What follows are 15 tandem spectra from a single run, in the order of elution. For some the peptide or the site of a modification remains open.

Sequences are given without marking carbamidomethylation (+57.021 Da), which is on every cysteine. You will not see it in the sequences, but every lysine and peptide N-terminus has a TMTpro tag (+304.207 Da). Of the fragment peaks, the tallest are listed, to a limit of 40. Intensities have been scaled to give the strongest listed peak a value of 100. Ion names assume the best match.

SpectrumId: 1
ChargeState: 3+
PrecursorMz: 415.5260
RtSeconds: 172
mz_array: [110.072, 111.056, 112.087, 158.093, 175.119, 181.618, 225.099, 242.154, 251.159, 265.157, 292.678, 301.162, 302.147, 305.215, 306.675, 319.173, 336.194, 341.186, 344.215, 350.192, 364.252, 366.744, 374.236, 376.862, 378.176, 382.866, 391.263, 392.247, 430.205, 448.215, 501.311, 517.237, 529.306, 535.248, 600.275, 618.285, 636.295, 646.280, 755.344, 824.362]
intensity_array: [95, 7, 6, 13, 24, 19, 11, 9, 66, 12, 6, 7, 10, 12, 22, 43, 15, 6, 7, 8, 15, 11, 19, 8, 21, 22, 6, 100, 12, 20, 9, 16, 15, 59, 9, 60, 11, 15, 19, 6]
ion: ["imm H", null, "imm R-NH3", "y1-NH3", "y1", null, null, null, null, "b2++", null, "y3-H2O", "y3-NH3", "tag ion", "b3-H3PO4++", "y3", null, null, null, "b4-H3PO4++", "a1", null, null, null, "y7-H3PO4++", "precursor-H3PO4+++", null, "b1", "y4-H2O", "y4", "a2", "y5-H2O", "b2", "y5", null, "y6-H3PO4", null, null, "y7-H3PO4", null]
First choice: SHT[Phospho]SEGSR
Posterior probability: 85%
Not ruled out: SHTS[Phospho]EGSR [10%]
The fragments leave the site open.

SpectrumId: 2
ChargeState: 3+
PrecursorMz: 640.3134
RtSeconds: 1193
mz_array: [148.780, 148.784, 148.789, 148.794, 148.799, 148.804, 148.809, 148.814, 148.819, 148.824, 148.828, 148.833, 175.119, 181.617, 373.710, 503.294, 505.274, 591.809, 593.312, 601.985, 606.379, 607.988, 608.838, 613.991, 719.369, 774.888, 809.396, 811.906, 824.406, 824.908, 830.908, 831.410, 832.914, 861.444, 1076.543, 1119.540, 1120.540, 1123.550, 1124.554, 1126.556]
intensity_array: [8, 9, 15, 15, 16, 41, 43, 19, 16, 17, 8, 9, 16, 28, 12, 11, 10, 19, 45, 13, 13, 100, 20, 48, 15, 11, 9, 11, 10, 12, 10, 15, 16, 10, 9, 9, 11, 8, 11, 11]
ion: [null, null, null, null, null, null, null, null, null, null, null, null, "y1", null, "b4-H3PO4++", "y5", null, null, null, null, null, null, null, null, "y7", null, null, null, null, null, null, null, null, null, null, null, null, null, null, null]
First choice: DRTS[Phospho]LNESEATGVR
Posterior probability: 70%
Not ruled out: DRT[Phospho]SLNESEATGVR [20%]
The fragments leave the site open.

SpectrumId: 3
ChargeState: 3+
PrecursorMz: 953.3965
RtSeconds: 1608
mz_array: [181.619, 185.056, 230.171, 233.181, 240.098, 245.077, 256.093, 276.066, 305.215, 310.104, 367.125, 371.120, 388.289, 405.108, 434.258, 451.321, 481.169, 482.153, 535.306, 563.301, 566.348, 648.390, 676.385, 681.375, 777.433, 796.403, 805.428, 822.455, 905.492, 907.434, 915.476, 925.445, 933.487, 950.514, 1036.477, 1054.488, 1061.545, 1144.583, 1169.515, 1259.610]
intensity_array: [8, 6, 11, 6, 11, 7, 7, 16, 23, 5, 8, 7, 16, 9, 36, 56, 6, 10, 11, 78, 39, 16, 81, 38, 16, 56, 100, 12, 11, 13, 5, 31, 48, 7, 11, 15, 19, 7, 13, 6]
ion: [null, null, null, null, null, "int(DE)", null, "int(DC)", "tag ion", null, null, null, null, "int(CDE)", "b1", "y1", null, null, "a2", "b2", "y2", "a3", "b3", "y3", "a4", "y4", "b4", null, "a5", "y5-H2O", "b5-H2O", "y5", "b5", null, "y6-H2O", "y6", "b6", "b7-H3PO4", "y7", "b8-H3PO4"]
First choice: EELEQQT[Phospho]DGDCDEEDDDK
Posterior probability: 99%

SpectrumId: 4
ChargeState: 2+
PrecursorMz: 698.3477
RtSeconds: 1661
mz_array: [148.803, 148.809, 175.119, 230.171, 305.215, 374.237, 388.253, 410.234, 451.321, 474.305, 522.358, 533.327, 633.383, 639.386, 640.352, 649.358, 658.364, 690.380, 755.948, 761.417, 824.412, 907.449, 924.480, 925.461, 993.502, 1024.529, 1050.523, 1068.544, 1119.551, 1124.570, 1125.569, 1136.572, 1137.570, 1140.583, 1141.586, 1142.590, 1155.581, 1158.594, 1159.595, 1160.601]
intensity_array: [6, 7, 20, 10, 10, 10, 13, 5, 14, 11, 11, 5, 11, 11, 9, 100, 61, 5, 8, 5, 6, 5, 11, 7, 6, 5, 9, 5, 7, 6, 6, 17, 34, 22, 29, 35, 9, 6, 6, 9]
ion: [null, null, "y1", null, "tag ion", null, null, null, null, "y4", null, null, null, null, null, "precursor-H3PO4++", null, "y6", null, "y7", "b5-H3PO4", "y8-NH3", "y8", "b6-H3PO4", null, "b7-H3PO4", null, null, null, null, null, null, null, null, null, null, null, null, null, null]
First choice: S[Phospho]YASETVVR
Posterior probability: 99%

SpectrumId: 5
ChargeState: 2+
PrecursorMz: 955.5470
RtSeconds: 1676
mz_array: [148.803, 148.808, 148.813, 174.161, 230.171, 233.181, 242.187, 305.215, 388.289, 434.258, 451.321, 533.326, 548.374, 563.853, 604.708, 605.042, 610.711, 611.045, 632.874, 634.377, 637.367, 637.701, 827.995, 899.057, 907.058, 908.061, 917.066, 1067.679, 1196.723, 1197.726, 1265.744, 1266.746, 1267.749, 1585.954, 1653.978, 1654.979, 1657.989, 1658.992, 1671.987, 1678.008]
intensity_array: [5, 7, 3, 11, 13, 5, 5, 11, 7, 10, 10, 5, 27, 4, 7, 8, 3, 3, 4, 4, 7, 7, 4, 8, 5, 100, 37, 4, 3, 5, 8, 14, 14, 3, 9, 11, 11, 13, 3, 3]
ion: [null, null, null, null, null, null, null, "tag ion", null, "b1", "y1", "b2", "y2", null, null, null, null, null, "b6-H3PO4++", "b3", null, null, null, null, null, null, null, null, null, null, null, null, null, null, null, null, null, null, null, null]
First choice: EVTKES[Phospho]PK
Posterior probability: 90%

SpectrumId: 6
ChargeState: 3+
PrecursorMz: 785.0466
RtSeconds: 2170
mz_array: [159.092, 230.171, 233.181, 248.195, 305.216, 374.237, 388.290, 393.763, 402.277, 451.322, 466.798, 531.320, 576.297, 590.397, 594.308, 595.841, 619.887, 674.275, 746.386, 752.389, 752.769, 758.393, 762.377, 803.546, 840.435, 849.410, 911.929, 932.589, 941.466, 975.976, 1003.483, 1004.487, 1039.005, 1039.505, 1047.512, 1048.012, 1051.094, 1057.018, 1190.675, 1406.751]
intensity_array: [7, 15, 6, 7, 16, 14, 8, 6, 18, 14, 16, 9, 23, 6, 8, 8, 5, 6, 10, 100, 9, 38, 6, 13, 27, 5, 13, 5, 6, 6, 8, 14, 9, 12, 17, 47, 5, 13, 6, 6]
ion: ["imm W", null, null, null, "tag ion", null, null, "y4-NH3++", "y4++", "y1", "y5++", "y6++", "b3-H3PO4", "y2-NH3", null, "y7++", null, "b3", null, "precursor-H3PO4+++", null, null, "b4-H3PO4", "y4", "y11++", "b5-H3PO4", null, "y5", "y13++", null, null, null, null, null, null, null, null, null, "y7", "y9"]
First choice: S[Phospho]SDWSSEEEEPVRK
Posterior probability: 95%

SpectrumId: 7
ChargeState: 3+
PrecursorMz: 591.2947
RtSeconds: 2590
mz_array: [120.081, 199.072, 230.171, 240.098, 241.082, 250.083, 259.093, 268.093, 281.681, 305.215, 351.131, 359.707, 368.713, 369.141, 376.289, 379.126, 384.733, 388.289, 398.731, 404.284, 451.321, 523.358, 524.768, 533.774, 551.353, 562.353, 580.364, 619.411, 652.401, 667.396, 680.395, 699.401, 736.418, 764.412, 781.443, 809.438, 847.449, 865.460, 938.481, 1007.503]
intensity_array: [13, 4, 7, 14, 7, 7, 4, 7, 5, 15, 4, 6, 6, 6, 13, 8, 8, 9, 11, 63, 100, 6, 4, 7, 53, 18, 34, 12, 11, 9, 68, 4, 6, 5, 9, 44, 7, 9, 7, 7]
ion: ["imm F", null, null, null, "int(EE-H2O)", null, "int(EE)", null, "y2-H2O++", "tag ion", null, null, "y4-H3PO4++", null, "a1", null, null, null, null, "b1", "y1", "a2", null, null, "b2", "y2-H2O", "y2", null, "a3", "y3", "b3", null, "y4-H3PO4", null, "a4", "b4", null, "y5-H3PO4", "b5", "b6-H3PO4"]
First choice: VFEEES[Phospho]SEK
Posterior probability: 90%
Not ruled out: VFEEESS[Phospho]EK [5%]
The fragments leave the site open.

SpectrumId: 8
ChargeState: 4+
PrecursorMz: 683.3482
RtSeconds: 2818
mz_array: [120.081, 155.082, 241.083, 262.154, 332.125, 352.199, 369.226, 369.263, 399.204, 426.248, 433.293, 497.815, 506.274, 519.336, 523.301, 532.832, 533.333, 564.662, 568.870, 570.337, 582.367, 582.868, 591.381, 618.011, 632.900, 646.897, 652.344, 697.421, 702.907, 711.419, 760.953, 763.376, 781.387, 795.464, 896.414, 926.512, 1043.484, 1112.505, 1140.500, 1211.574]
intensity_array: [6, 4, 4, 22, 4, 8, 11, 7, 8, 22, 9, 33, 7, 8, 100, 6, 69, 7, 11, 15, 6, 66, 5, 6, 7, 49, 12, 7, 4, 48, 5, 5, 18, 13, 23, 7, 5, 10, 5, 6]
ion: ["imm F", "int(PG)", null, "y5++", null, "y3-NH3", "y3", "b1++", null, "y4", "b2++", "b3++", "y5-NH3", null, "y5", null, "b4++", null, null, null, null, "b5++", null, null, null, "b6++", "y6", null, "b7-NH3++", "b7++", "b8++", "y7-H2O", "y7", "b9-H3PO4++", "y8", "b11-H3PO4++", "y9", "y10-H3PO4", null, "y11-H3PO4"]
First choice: KQEAVQEVS[Phospho]FDEEPGPPR
Posterior probability: 99%

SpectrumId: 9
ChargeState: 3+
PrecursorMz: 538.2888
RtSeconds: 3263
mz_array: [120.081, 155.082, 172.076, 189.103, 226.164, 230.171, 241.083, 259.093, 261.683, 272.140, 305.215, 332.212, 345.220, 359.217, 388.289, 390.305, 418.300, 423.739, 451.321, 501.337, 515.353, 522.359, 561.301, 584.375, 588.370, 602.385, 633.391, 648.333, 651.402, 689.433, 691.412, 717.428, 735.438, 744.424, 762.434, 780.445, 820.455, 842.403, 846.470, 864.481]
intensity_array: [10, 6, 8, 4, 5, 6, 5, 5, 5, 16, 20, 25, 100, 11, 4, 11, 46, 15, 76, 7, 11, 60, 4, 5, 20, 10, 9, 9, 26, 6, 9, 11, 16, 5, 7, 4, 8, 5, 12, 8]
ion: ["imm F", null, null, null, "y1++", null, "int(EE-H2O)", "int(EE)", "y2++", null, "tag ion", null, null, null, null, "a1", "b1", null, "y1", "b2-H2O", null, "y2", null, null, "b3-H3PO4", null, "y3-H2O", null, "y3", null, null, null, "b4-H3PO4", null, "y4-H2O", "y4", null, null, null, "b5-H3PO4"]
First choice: ITS[Phospho]FEEAK
Posterior probability: 60%
Not ruled out: IT[Phospho]SFEEAK [40%]
The fragments leave the site open.

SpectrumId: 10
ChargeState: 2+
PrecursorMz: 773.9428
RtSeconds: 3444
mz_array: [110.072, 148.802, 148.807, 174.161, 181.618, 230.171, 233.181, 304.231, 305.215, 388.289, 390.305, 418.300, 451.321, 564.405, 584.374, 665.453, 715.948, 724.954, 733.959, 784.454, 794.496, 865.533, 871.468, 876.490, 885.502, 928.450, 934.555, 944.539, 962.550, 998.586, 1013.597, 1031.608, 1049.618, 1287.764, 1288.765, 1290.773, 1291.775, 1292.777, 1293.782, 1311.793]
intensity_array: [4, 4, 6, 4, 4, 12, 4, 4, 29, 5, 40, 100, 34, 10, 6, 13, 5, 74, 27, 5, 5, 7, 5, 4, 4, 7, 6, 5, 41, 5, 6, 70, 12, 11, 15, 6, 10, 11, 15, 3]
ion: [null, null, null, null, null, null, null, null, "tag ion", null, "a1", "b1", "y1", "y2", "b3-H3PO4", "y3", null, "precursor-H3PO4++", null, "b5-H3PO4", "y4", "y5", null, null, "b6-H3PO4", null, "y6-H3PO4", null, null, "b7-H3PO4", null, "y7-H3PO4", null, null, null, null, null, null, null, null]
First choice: LPS[Phospho]AETLK
Posterior probability: 99%

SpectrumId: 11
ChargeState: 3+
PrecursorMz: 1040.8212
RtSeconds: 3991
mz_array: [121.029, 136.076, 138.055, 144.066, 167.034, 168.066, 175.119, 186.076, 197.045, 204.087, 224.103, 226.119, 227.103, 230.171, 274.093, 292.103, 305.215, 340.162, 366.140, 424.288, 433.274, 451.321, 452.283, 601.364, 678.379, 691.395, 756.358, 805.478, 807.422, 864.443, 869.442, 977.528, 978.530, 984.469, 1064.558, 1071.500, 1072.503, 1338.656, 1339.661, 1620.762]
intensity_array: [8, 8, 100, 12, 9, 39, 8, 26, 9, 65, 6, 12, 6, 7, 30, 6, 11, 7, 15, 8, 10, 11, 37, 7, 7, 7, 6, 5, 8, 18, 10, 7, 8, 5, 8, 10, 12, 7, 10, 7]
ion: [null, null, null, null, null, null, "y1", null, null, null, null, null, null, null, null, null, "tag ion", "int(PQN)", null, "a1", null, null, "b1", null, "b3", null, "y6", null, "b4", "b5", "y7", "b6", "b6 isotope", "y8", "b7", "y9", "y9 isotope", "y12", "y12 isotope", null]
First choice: FPEEGISPQNPDS[Phospho]PGLSDLNCGHLR
Posterior probability: 90%
Not ruled out: FPEEGIS[Phospho]PQNPDSPGLSDLNCGHLR [10%]
The fragments leave the site open.

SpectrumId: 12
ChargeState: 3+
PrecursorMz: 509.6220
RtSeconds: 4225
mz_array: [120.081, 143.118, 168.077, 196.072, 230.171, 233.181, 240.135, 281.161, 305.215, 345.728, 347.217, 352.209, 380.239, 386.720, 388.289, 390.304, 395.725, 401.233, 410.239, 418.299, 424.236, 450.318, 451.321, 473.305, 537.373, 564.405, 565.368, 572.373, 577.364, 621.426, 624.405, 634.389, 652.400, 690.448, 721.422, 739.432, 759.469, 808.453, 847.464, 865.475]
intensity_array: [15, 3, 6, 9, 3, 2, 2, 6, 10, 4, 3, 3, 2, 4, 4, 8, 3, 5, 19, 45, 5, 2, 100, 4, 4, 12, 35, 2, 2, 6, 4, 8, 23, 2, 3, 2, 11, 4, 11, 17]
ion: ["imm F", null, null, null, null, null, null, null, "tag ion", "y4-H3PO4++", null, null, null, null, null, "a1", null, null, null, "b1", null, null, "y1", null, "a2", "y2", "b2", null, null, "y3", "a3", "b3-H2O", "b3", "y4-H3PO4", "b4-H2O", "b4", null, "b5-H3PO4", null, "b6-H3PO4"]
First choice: LFSSS[Phospho]GLK
Posterior probability: 98%

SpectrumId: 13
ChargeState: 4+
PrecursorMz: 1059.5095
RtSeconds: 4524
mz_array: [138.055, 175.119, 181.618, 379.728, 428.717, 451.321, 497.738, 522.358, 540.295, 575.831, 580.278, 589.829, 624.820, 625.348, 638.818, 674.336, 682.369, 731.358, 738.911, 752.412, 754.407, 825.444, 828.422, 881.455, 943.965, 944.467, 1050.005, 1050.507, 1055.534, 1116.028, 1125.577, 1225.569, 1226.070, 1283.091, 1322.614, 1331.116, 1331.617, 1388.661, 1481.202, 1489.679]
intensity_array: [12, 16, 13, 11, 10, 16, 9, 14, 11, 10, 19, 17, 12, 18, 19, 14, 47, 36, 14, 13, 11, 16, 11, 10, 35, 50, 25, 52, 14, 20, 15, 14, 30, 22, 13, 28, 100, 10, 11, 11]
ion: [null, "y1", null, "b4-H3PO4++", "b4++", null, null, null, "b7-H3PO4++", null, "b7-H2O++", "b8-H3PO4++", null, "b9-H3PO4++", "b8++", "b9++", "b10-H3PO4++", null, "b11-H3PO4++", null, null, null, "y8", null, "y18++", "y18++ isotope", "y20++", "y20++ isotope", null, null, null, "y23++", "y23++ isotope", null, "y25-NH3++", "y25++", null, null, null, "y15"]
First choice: RLS[Phospho]DSSFVANLPNGYMPDLQRPESSSSSPASPATER
Posterior probability: 90%

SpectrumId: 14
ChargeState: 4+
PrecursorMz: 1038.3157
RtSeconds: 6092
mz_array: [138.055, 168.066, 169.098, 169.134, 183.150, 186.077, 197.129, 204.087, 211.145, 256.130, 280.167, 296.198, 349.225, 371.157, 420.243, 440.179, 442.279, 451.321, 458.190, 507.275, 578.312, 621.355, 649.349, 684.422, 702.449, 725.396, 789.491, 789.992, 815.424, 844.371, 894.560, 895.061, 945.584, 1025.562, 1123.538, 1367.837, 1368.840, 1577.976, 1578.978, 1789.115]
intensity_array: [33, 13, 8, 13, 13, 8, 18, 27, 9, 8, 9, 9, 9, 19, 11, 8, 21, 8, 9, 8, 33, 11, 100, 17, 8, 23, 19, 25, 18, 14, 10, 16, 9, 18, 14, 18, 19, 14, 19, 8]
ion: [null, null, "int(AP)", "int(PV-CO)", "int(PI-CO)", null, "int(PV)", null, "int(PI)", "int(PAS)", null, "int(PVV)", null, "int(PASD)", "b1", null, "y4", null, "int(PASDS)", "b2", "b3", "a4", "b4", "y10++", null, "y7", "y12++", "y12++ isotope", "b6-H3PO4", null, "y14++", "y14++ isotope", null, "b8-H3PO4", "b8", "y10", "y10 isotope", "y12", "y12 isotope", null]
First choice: DSAAPS[Phospho]PIPASDSLSADPVVTPLPLPLKPGEPGLR
Posterior probability: 90%

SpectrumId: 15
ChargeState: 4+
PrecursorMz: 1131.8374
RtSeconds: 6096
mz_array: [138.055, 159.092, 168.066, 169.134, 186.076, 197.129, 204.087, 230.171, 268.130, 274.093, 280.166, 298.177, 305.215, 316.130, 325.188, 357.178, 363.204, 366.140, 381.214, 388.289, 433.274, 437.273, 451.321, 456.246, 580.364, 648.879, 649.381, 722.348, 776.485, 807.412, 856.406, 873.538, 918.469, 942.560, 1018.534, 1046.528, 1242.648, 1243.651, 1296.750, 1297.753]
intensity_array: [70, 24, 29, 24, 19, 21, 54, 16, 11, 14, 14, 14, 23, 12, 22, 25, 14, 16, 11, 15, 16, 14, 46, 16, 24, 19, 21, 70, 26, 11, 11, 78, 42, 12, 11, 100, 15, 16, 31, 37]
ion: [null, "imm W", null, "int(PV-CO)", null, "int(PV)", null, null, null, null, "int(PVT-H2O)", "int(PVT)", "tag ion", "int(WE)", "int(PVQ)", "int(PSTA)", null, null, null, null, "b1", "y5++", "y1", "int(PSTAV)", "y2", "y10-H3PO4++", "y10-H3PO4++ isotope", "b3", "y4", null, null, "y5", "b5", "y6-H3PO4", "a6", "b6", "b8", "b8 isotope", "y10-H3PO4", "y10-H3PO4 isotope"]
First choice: QCEPVQPVTTWEIASLPSTAVTSETLPGSLS[Phospho]PPVEK
Posterior probability: 85%

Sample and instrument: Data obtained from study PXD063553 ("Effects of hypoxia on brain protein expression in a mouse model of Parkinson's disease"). Derived from Mus musculus. The sample: strain: C57BL/6J; material: substantia nigra; extract: phosphopeptide enrichment (Fe-NTA); method: TMTpro multiplex, Orbitrap LC-MS/MS; mixed conditions: alpha-synuclein monomer or preformed fibril injection, normoxia (21% oxygen) or hypoxia (11% oxygen). Digestion protease: trypsin. Acquired with HCD fragmentation.